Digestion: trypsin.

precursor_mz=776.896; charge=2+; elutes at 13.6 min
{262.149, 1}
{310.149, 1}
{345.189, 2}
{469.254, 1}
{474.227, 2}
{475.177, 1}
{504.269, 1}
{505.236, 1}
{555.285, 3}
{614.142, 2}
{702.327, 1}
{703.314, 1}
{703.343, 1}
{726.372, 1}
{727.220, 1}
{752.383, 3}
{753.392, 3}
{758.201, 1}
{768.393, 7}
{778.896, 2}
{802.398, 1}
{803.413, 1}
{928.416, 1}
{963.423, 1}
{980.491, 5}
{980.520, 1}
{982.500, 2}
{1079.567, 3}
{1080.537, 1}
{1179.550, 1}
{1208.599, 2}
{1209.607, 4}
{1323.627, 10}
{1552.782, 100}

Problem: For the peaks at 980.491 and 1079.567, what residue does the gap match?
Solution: Observed difference: 99.076. Matching residue: valine (V). Residue mass: 99.068.

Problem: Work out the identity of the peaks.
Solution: 504.269 y4; 752.383 y6; 980.491 y8; 1079.567 y9; 1208.599 y10; 1323.627 y11; 726.372 y12(2+); 474.227 b4; 702.327 b6; 555.285 b5-H2O; 1552.782 precursor

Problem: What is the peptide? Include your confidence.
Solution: TKDEVEVTFELDK - very high